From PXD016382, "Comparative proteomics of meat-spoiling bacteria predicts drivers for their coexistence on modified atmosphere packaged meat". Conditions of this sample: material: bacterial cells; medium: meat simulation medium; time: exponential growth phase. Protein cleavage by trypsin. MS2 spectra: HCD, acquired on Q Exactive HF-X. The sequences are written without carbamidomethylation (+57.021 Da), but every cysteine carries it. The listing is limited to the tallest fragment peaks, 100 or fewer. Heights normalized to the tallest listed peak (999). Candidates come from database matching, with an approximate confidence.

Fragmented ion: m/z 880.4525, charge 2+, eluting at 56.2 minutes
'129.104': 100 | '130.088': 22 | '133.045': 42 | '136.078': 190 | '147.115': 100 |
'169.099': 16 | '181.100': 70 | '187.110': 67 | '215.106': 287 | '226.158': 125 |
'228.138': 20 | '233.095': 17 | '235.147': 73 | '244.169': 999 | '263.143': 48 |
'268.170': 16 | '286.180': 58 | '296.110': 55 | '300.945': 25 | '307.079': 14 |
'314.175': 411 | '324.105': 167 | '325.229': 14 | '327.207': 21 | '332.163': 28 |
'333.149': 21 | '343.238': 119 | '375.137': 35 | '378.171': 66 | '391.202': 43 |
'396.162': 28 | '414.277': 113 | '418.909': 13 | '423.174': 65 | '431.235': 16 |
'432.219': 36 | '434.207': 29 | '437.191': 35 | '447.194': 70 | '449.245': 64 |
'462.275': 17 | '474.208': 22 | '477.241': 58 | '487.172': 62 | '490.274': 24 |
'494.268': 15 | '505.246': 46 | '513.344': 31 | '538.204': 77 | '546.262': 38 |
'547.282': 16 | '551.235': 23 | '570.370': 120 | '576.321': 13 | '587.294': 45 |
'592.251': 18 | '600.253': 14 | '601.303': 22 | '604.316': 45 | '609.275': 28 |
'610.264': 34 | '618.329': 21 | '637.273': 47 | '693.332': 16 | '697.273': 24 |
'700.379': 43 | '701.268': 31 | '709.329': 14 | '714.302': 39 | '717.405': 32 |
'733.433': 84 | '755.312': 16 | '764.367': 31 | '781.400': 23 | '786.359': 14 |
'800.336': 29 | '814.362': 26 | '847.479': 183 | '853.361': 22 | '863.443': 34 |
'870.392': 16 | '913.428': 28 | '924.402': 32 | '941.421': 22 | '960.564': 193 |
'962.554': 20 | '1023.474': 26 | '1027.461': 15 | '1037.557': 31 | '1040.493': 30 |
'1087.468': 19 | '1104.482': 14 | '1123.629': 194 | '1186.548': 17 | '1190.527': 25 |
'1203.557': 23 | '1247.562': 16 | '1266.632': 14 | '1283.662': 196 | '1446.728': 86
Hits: {"VDVYCYLNYGVAVPK": "99%"}
Calculated monoisotopic mass: 1758.8651 Da
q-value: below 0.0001
Observed mass: 1758.890 Da
Explained peaks:
| m/z | ion |
|---|---|
| 147.115 | y1+ |
| 244.169 | y2+ |
| 343.238 | y3+ |
| 414.277 | y4+ |
| 513.344 | y5+ |
| 570.370 | y6+ |
| 733.433 | y7+ |
| 847.479 | y8+ |
| 960.564 | y9+ |
| 1123.629 | y10+ |
| 1283.662 | y11+ |
| 1446.728 | y12+ |
| 215.106 | b2+ |
| 314.175 | b3+ |
| 477.241 | b4+ |
| 637.273 | b5+ |
| 800.336 | b6+ |
| 913.428 | b7+ |
| 1027.461 | b8+ |
| 1190.527 | b9+ |
| 1247.562 | b10+ |
| 129.104 | y1-H2O+ |
| 130.088 | y1-NH3+ |
| 226.158 | y2-H2O+ |
| 325.229 | y3-H2O+ |
| 1266.632 | y11-NH3+ |
| 187.110 | a2+ |
| 286.180 | a3+ |
| 449.245 | a4+ |
| 609.275 | a5+ |
| 228.138 | LN internal |
| 235.147 | VY-CO internal |
| 263.143 | VY internal |
| 268.170 | AVP internal |
| 296.110 | YC-CO internal |
| 324.105 | YC internal |
| 327.207 | GVAV internal |
| 378.171 | DVY internal |
| 391.202 | YLN internal |
| 423.174 | VYC internal |
| 434.207 | NYGV internal |
| 437.191 | CYL internal |
| 487.172 | YCY internal |
| 538.204 | DVYC internal |
| 551.235 | CYLN internal |
| 600.253 | YCYL internal |
| 133.045 | immonium C(cam) |
| 136.078 | immonium Y |